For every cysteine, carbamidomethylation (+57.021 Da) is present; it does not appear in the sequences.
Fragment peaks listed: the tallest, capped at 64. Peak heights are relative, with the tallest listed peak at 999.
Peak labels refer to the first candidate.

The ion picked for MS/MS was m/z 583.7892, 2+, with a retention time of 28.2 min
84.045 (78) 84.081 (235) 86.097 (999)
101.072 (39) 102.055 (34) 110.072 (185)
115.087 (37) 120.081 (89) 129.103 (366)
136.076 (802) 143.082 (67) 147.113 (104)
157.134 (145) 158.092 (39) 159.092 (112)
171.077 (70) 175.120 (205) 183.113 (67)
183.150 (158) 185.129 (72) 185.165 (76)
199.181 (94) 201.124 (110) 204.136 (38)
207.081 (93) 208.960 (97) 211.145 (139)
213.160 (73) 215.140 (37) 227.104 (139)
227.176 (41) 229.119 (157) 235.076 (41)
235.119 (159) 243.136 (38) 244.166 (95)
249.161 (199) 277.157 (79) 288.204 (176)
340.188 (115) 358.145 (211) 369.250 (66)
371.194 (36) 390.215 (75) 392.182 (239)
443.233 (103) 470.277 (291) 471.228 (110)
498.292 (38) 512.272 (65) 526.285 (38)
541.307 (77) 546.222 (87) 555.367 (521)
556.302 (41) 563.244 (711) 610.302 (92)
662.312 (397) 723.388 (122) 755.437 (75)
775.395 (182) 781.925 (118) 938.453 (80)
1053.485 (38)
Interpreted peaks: {"y1 +R": 175.120, "y4 +PCM": 563.244, "y5 +V": 662.312, "y6 +I": 775.395, "y7 +Y": 938.453, "y8 +D": 1053.485, "b2 +LD": 229.119, "b3 +Y": 392.182, "y1-17": 158.092, "y4-17": 546.222, "a2": 201.124, "internal-IV-28": 185.165, "internal-IV": 213.160, "internal-YI-28": 249.161, "internal-YI": 277.157, "imm L/I": 86.097, "imm Y": 136.076}
Peptide candidates:
1. LDYIVPCMR, 99%
Modified residues: only the fixed ones
Elemental formula: C51H83N13O14S2
Calculated monoisotopic mass: 1165.5624 Da
Precursor error: +1.3 ppm
Bond coverage: 6 of 8
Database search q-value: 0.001
Source protein: Prolyl hydroxylase EGLN2 (EGLN2, Q96KS0)
Protein positions: 179-187
Organism: Homo sapiens
Cleavage: one end was not made by the enzyme
Stretches of unproven order: P6-M8

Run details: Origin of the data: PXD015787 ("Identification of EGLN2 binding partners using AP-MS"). Biological source: Homo sapiens. Cleaved with trypsin. MS/MS on Q Exactive, fragmentation by HCD.